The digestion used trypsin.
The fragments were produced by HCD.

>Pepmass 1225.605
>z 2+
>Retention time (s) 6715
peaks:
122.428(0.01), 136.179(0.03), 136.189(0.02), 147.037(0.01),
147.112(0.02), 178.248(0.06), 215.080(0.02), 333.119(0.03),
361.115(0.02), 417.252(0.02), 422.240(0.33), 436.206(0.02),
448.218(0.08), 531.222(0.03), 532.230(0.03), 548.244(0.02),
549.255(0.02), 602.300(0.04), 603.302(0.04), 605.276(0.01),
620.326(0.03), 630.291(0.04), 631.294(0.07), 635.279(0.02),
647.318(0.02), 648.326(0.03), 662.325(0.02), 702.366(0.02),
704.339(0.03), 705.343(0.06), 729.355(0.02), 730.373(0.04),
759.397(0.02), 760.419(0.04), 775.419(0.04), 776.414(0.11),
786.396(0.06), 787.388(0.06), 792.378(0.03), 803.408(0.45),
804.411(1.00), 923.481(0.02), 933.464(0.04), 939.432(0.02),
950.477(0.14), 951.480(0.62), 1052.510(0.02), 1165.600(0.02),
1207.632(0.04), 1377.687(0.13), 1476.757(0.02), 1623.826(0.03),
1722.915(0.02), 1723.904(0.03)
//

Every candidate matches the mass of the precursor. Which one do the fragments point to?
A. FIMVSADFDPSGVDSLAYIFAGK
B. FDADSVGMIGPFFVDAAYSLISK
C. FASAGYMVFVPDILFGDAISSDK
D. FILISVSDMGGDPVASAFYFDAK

C - FASAGYMVFVPDILFGDAISSDK.

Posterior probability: 99%
Interpreted peaks: y15-H2O^2+ (803.408) | y13 (1377.687) | y6-NH3 (603.302) | y14-NH3^2+ (730.373) | y8 (792.378) | y15 (1623.826) | y6 (620.326) | y16 isotope (1723.904) | y1 (147.112) | y9 (939.432) | y16 (1722.915) | y11 (1165.600) | y14 (1476.757) | y10 (1052.510) | y4 (436.206)